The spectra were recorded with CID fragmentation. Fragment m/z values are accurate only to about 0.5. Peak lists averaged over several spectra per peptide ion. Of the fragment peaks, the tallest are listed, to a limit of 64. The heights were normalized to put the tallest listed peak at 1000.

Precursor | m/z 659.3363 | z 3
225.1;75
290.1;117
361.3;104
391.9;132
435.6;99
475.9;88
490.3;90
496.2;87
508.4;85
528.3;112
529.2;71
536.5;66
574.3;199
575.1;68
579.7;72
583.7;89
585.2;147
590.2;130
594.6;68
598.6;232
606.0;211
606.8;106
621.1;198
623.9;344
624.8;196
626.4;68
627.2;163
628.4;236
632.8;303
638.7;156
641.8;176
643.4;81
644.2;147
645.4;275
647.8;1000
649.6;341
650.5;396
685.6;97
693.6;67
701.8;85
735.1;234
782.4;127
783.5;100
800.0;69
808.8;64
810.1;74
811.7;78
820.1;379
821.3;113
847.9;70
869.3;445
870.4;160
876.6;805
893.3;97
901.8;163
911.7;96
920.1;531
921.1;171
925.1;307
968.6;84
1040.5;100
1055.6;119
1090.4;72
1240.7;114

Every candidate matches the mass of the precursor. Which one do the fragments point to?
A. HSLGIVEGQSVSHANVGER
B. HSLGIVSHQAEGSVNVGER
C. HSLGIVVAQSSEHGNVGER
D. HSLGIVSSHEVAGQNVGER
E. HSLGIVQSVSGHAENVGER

The answer is A.

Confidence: firm
Ions assigned: b2 (225.1) | y3 (361.3) | y7^2+ (391.9) | y9-18^2+ (475.9) | b5-18 or y14^3+ (490.3) | b5 (508.4) | y10^2+ (528.3) | y5 (574.3) | y12^2+ (621.1) | y6-18 (627.2) | y6 (645.4) | y13^2+ (685.6) | b14^2+ (701.8) | y14^2+ (735.1) | y7 (782.4) | b16^2+ (808.8) | y16^2+ (820.1) | y8 (869.3) | y8 M+1 (870.4) | y17^2+ (876.6) | b18^2+ (901.8) | y18^2+ (920.1) | y9 (968.6) | y10 (1055.6) | b11-17 (1090.4) | y12 (1240.7)